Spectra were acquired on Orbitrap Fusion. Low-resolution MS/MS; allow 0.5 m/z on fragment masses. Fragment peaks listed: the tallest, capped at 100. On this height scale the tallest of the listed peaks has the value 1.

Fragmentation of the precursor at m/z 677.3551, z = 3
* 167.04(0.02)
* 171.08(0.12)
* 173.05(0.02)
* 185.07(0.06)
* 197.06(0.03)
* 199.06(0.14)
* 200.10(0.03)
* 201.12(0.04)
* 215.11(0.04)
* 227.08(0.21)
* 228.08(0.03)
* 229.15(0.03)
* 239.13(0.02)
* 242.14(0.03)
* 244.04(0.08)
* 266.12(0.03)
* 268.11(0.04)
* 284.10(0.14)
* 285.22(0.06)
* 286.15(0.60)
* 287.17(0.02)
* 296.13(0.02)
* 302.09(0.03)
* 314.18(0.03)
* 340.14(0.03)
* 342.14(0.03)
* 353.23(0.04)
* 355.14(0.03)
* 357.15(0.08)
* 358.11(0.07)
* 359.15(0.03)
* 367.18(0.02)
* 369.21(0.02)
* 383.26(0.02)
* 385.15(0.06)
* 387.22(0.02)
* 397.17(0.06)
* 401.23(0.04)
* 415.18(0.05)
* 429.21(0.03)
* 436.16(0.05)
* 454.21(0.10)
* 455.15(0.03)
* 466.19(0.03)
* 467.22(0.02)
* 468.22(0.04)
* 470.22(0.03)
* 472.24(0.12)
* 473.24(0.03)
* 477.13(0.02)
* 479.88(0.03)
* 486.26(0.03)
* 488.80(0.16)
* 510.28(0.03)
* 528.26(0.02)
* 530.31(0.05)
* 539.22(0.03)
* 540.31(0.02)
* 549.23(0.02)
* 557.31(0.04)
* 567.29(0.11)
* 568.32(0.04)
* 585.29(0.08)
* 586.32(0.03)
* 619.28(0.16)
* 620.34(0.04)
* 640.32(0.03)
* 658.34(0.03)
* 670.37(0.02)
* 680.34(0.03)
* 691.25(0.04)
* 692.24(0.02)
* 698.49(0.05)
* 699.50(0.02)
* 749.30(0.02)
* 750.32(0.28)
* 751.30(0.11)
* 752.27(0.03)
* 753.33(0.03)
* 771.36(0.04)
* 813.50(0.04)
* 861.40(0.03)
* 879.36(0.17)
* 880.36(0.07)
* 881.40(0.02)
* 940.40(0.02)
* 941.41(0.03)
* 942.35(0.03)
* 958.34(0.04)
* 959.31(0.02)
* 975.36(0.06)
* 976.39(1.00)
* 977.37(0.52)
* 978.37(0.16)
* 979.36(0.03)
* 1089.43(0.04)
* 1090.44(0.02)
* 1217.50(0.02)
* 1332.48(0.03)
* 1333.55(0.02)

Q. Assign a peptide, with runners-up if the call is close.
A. AVITSLLDQIPEMFADTR(+10)
Probability: 0.99
Close rivals: none in contention

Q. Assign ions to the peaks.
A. 185.07: y(1)+ | 286.15: y(2)+ | 401.23: y(3)+ | 619.28: y(5)+ | 750.32: y(6)+ | 879.36: y(7)+ | 976.39: y(8)+ | 488.80: y(8)++ | 1089.43: y(9)+ | 1217.50: y(10)+ | 1332.48: y(11)+ | 171.08: b(2)+ | 284.10: b(3)+ | 385.15: b(4)+ | 585.29: b(6)+ | 698.49: b(7)+ | 813.50: b(8)+ | 941.41: b(9)+ | 167.04: y(1)-H2O+ | 268.11: y(2)-H2O+ | 266.12: b(3)-H2O+ | 367.18: b(4)-H2O+ | 357.15: a(4)+ | 454.21: b(5)-H2O+ or y(4)-H2O+ | 472.24: y(4)+ or b(5)+ | 567.29: b(6)-H2O+ or b(11)-H2O++ | 586.32: b(6)+ 13C | 620.34: y(5)+ 13C | 699.50: b(7)+ 13C | 751.30: y(6)+ 13C | 880.36: y(7)+ 13C | 977.37: y(8)+ 13C | 1090.44: y(9)+ 13C | 1333.55: y(11)+ 13C